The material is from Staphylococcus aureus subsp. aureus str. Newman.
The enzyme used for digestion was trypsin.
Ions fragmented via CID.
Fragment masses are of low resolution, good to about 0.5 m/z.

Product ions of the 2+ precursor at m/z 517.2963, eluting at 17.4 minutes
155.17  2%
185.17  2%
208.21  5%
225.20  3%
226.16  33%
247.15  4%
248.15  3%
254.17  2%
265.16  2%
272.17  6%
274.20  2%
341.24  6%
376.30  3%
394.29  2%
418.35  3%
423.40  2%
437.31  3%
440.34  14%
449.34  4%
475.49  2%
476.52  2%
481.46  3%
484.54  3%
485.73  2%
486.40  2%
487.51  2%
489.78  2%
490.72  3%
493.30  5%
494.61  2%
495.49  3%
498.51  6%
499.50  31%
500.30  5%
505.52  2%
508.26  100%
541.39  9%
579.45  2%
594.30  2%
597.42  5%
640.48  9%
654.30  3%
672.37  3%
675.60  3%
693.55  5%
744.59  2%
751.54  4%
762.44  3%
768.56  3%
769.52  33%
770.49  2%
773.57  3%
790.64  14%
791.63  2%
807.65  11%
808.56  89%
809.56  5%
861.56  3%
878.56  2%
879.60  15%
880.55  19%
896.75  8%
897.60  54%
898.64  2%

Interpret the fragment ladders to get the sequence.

At charge 2+, a precursor m/z of 517.2963 gives a neutral mass of 1032.578 Da.

From the C-terminus, the y series, with water plus one proton (19.018) as its origin:
y? 155.17: +136.15 = a gap that this step does not resolve
y? 226.16: +70.99 = A
y? 341.24: +115.08 = D
y? 440.34: +99.10 = V
y? 541.39: +101.05 = T
y? 640.48: +99.09 = V
y? 769.52: +129.04 = E
y? 897.60: +128.08 = K/Q
Taking the last y ion from MH+ leaves 135.99 = a gap that this step does not resolve

b-ion series, N-terminus onward, starting at 1.007 (a proton):
b? 394.29: +393.28 = a gap that this step does not resolve
b? 493.30: +99.01 = V
b? 693.55: +200.25 = maybe A + E, or L/I + S, or T + V; order not shown
b? 808.56: +115.01 = D
b? 879.60: +71.04 = A
Delta (MH+ - H2O - last b): 135.97 = a gap that this step does not resolve

That gives [135.99](K/Q)EVTVDA[136.15]; these steps do not settle the rest.

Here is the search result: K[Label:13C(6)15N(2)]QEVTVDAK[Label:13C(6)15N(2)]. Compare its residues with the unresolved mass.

K[Label:13C(6)15N(2)] accounts for the 135.99 gap (calc. 136.109).
K[Label:13C(6)15N(2)] accounts for the 136.15 gap (calc. 136.109).
The peptide's calculated mass is 1032.579 Da.

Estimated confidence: firm
Fragment matches: precursor-H2O++ at 508.26, b7 at 808.56, y8 at 897.60, y7 at 769.52, y2 at 226.16, y8-NH3 at 880.55, b8 at 879.60, b7-H2O at 790.64, y4 at 440.34, y6 at 640.48, y5 at 541.39, y3 at 341.24, y2-H2O at 208.21, b6 at 693.55, b4 at 493.30, b7 isotope at 809.56, y7-H2O at 751.54, y8++ at 449.34, b8-H2O at 861.56, b3-H2O at 376.30, y8 isotope at 898.64, y1 at 155.17, b3 at 394.29, y7 isotope at 770.49